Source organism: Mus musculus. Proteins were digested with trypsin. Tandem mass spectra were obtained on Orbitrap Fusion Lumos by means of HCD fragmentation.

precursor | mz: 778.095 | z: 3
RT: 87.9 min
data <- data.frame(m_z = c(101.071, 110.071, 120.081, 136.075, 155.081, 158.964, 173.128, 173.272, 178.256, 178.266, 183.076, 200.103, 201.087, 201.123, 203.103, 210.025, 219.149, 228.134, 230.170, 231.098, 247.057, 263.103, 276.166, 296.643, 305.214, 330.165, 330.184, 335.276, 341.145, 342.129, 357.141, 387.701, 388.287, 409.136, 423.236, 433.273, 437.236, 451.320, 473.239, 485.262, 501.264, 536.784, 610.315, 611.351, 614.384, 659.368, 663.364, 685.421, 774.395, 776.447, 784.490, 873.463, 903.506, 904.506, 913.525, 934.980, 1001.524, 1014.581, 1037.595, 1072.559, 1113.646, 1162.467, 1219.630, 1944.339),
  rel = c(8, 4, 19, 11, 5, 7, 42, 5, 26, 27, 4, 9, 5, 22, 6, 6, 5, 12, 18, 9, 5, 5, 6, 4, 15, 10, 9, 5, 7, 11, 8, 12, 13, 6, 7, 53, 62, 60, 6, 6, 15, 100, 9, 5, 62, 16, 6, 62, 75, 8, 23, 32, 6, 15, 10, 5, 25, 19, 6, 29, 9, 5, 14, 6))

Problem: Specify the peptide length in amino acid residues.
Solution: It has 15 residues.

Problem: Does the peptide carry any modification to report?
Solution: Yes, namely a TMTpro tag on the N-terminus and a TMTpro tag on K15.

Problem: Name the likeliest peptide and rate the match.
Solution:
- (tmtpro)-QPEDVQAFVTEVAYK(tmtpro) | 99%

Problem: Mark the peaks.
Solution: y1 at 451.32 | y2 at 614.38 | y3 at 685.42 | y4 at 784.49 | y5 at 913.53 | y6 at 1014.58 | y7 at 1113.65 | b1 at 433.27 | b3 at 659.37 | b4 at 774.40 | b5 at 873.46 | b6 at 1001.52 | b7 at 1072.56 | b8 at 1219.63 | internal-VT-CO at 173.13 | internal-QA at 200.10 | internal-VT at 201.12 | internal-TE-CO at 203.10 | internal-VQ at 228.13 | internal-TE at 231.10 | internal-VTE at 330.17 | internal-PED at 342.13 | imm(Q) at 101.07 | imm(F) at 120.08 | imm(Y) at 136.08 | whole tag at 305.21

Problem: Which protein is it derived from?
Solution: Dihydroxyacetone phosphate acyltransferase (Gnpat, P98192), residues 357 to 371.

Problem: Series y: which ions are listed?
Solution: y1, y2, y3, y4, y5, y6 and y7.

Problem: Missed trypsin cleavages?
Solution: No site was missed.

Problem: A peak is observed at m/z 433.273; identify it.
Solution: The peak at m/z 433.273 comes from b1, that is, the first residue (Q), charge 1+.